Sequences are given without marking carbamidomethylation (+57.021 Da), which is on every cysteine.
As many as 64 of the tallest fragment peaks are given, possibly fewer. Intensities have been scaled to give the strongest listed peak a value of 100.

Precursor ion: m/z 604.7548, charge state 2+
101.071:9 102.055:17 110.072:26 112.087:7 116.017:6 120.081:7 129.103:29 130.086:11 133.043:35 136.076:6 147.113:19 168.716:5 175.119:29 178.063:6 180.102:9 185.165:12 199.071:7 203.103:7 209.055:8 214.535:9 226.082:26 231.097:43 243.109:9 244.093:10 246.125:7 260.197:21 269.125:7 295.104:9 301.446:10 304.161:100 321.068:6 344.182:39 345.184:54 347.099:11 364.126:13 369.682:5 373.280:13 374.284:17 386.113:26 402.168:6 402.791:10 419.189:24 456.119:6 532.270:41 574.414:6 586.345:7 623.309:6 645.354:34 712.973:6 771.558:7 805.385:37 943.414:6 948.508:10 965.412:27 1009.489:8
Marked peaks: y2 at 304.161 | y4 at 532.270 | y6 at 805.385 | immonium C(cam) at 133.043 | y5 at 645.354 | y1 at 175.119 | y7 at 965.412 | b3-H2O at 386.113 | b2-H2O at 226.082 | y3 at 419.189 | a1 at 102.055 | b2 at 244.093 | immonium R-NH3 at 112.087 | int CC at 321.068
Proposed peptide: ENCCILDER (confidence 99%)
Mods: only the fixed ones
Elemental formula: C46H77N15O19S2
Explained intensity: 45%
Protein match: Fibrinogen gamma chain (FGG, A0A8D1JIK3)
Measured neutral mass: 1207.495 Da
Order taken from the database: E1-N2

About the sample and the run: Organism: Sus scrofa domesticus. Proteins were subjected to digestion with trypsin. Acquisition: HCD on Q Exactive HF.